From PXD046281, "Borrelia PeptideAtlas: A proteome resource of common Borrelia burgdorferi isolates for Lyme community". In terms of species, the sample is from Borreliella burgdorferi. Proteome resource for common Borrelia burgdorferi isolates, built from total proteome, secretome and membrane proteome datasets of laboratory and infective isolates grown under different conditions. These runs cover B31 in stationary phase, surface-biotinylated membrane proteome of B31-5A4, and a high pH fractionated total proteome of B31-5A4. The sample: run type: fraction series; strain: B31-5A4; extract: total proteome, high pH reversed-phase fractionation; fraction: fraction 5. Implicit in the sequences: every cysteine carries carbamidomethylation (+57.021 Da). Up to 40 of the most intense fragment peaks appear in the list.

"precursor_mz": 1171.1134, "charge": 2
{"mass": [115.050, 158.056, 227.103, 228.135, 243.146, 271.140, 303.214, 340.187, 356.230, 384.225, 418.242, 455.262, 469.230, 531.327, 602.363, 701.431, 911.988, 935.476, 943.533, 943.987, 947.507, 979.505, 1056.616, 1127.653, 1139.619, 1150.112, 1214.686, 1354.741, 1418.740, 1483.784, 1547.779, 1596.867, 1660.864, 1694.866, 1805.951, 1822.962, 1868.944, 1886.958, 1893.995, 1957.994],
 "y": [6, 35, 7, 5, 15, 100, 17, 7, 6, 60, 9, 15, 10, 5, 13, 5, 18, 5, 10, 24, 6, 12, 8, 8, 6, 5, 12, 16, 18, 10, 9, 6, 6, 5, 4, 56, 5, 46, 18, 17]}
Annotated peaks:
227.103,internal PE
228.135,internal LN
303.214,y2
340.187,internal PEL
418.242,y3
455.262,internal LNQV
469.230,internal PELE
531.327,y4
602.363,y5
701.431,y6
911.988,y17-CH4SO++
935.476,y17-NH3++
943.533,y8
943.987,y17++
947.507,y18-CH4SO++
979.505,y18++
1056.616,y9
1127.653,y10
1214.686,y11
1354.741,y13-CH4SO
1418.740,y13
1483.784,y14-CH4SO
1547.779,y14
1596.867,y15-CH4SO
1660.864,y15
1822.962,y17-CH4SO
1868.944,y17-H2O
1886.958,y17
1893.995,y18-CH4SO
1957.994,y18
Interpretation: [Acetyl]-N[Deamidated]IIAPELEGM[Oxidation]SALNQVAIDRK (high)
Modifications: acetylation on the N-terminus, deamidation on N1 and oxidation on M10
Elemental formula: C100H169N27O35S
Precursor error: +5.4 ppm
Share of listed intensity explained: 62%
Bonds covered: 14 of 20
Order taken from the database: N1-I3, P5-E6, G9-M10, N14-Q15, R20-K21